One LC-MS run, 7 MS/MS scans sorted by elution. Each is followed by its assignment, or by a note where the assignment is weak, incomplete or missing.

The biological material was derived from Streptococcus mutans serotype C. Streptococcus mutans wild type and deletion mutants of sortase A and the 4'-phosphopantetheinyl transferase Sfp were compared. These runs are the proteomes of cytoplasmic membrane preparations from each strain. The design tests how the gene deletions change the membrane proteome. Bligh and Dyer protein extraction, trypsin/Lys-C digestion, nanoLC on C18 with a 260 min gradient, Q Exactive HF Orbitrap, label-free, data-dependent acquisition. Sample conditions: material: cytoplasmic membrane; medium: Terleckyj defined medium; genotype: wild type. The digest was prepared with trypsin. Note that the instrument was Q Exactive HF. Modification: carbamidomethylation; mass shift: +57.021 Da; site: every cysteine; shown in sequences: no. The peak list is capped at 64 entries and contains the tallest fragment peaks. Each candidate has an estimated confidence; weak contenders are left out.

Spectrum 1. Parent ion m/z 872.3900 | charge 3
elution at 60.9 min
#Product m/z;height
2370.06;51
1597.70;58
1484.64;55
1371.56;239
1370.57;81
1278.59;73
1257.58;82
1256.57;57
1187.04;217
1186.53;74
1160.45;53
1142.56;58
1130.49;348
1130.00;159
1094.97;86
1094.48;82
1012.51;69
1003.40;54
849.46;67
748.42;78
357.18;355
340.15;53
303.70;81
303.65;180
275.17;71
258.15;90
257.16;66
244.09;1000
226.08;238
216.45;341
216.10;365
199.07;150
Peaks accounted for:
  275.17 y2 +QK
  748.42 y7
  849.46 y8 +T
  1012.51 y9 +Y
  1278.59 y11 +D(na)E
  1094.48 y19 2+
  1130.00 y20 2+ +A
  1186.53 y21 2+ +I
  244.09 b2 +NE
  357.18 b3 +I
  257.16 y2-H2O
  258.15 y2-NH3
  226.08 b2-H2O
  340.15 b3-NH3
  216.10 a2
Proposed peptide: NEIASESYDEAKDEYTSTTALQK plus a sodium ion in place of a proton (+21.982 Da), site not determined (prob. 40%)

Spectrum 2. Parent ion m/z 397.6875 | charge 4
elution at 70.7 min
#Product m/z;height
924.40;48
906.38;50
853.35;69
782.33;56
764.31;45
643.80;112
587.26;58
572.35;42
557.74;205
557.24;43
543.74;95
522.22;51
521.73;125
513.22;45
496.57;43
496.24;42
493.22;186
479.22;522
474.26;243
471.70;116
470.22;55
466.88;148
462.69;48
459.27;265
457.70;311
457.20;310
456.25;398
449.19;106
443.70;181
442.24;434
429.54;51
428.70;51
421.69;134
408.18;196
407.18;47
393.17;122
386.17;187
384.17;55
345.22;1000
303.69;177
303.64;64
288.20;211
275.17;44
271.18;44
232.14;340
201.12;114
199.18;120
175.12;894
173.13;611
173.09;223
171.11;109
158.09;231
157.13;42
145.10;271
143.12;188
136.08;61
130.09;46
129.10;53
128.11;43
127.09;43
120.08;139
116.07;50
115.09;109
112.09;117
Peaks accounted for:
  175.12 y1 +R
  288.20 y2 +L
  345.22 y3 +G
  474.26 y4 +E
  587.26 y10 2+
  643.80 y11 2+ +I
  173.09 b2 +TA
  158.09 y1-NH3
  271.18 y2-NH3
  456.25 y4-H2O
  145.10 a2
  112.09 immonium R-NH3
  136.08 immonium Y
Proposed peptide: TAEIINYAAEEGLR + a calcium ion in place of two protons (+37.947 Da) (site open) (prob. 90%)

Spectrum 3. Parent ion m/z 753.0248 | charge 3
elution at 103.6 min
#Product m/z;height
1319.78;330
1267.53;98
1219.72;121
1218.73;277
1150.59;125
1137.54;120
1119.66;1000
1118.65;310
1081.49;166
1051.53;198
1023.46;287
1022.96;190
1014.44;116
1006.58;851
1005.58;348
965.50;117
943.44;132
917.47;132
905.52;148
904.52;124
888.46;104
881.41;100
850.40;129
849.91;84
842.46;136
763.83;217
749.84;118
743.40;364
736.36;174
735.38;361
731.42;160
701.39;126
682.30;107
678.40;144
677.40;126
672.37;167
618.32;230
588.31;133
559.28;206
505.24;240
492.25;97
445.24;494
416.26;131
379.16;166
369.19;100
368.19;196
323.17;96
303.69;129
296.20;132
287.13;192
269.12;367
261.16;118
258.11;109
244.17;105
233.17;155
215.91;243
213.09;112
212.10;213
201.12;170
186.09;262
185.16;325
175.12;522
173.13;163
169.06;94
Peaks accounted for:
  175.12 y1 +R
  505.24 y5
  618.32 y6 +I
  917.47 y9 +GEI
  1137.54 y11 +GY
  849.91 y16 2+
  1022.96 y19 2+ +CAD
  682.30 y19 3+
  287.13 y2-NH3
  1014.44 y19-NH3 2+
  185.16 a2
  1023.46 y19 2+ 13C
Proposed peptide: VLCADLLAPEGYGEIIGGSER with a potassium ion in place of a proton (+37.956 Da) (unlocalised) (prob. 40%)

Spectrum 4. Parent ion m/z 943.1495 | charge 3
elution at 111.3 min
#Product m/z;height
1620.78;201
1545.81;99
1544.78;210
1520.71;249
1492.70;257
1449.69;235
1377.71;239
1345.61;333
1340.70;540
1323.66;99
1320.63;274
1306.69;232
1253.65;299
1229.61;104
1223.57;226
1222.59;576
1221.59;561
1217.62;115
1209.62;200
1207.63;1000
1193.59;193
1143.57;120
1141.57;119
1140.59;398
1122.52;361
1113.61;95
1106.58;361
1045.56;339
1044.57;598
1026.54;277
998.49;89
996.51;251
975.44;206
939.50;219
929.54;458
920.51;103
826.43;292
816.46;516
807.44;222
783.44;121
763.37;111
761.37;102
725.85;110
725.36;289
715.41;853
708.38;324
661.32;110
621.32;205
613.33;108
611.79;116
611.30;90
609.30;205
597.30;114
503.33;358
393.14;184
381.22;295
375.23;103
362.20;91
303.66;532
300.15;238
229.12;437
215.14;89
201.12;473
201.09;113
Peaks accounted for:
  503.33 y4
  715.41 y6 +PD
  816.46 y7 +T
  929.54 y8 +L
  1044.57 y9 +D
  1207.63 y10 +Y
  1306.69 y11 +V
  1377.71 y12 +A
  201.12 b2 +SI
  763.37 b6
  975.44 b8 +PD
  1122.52 b9 +F
  1221.59 b10 +V
  611.30 b10 2+
  1449.69 b12 +VE
  725.36 b12 2+
  1520.71 b13 +A
  1193.59 a10
  201.09 internal EA
  215.14 internal LT
  229.12 internal VE
  300.15 internal VEA
  1222.59 b10 13C
Proposed peptide: SIENYRPDFVVEAVYDLTPDSLRK with an M+1 precursor (prob. 99%)

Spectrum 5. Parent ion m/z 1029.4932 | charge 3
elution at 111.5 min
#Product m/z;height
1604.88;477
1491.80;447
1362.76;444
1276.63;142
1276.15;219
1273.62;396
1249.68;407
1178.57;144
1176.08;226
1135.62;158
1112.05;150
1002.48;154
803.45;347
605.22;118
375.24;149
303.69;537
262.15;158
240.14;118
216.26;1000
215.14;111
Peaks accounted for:
  262.15 y2 +SR
  375.24 y3 +I
  803.45 y7
  1249.68 y11
  1362.76 y12 +L
  1491.80 y13 +E
  1604.88 y14 +L
  1112.05 y19 2+
  1176.08 y20 2+ +Q
  1276.15 y22 2+ +SL
  605.22 b6-H2O
Proposed peptide: ASDDFSLQDCEN(deam)VLELNGFKSELVISR (prob. 70%); else ASDDFSLQ(deam)DCENVLELNGFKSELVISR (prob. 5%)

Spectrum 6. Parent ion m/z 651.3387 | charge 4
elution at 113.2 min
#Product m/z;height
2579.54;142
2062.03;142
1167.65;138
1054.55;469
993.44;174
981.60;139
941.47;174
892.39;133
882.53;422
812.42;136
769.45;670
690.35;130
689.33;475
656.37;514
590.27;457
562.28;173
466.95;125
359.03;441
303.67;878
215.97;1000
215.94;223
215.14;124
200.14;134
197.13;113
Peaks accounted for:
  562.28 y5
  892.39 y8 +NTD
  993.44 y9 +T
  656.37 b6
  769.45 b7 +I
  882.53 b8 +I
  981.60 b9 +V
Proposed peptide: RLGLSEIIVAEAENLTNTDSDVNK with an M+1 precursor (prob. 80%); else RLGLSEIIVAEAEN(deam)LTNTDSDVNK (prob. 5%)

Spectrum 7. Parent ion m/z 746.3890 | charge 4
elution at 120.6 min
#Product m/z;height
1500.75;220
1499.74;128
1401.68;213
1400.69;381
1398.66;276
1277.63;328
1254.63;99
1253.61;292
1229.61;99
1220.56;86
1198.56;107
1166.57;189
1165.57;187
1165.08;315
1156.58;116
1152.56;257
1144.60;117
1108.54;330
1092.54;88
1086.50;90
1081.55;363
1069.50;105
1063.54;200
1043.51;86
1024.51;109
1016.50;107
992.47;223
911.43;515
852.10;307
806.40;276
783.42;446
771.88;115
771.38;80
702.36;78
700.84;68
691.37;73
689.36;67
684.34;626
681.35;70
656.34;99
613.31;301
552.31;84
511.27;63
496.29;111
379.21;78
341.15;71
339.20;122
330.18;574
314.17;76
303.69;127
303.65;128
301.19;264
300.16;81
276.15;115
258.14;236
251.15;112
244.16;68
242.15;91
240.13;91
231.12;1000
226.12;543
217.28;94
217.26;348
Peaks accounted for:
  276.15 y2 +EK
  552.31 y4 +YL
  681.35 y5 +E
  314.17 y7 3+ +MK
  1220.56 y9 +E(na)E
  1108.54 y19 2+
  1165.08 y20 2+ +L
  1277.63 y22 2+ +PQ
  852.10 y22 3+
  231.12 b2 +MV
  330.18 b3 +V
  258.14 y2-H2O
  1156.58 y20-NH3 2+
  339.20 internal PQL
Proposed peptide: MVVVPQLGQAAINQISLEEMKEYLEK and a sodium ion in place of a proton (+21.982 Da), position not fixed by the fragments (prob. 40%)